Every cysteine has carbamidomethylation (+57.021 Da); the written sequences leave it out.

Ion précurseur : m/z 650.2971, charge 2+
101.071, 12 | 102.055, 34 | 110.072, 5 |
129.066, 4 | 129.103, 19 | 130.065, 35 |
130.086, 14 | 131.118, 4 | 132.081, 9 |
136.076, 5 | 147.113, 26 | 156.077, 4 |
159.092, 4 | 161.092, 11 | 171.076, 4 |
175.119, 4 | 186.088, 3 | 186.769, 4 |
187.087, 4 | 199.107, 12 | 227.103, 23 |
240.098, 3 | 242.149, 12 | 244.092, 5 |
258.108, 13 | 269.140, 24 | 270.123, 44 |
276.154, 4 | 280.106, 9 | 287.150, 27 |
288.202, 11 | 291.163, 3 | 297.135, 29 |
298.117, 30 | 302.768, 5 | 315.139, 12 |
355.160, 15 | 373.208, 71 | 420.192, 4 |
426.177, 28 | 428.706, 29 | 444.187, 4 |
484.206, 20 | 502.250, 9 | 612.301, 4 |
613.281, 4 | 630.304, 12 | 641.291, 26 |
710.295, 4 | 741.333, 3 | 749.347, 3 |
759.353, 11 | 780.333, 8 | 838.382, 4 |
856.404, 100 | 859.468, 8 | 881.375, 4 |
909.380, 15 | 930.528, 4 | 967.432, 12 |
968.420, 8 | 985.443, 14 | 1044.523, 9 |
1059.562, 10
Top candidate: QWEPEQEPEK
Est. probability: 0.99
Modified residues: none
Chemical formula: C57H82N14O21
Error: +1.3 ppm
Backbone bonds with an ion: 8 of 9
Residues whose order the peaks leave open: Q1-W2
Assignments: {"y7": 856.404, "y3": 373.208, "Imm-E": 102.055, "b2-NH3": 298.117, "b2-H2O": 297.135, "y7^2": 428.706, "b3-H2O": 426.177, "a2": 287.150, "y1": 147.113, "precursor-H2O^2": 641.291, "EP internal": 227.103, "EPEQ internal": 484.206, "y1-H2O": 129.103, "b7-H2O": 909.380, "PEQ internal": 355.160, "y8": 985.443, "y1-NH3": 130.086, "EQ internal": 258.108, "EP-CO internal": 199.107, "y8-H2O": 967.432, "y5": 630.304, "a1": 101.071, "y6": 759.353, "y4": 502.250, "y8-NH3": 968.420, "b6-H2O": 780.333, "Imm-W": 159.092, "y2": 276.154, "y5-NH3": 613.281, "b3": 444.187, "PEQEPE internal": 710.295, "y5-H2O": 612.301, "y7-NH3^2": 420.192, "y6-H2O": 741.333, "EQ-H2O internal": 240.098}

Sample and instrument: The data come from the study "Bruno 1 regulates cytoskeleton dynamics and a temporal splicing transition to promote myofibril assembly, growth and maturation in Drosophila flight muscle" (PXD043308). Sample: Drosophila melanogaster. Sample details: material: flight muscle. The proteins had been digested by trypsin. These are HCD spectra acquired on Q Exactive HF.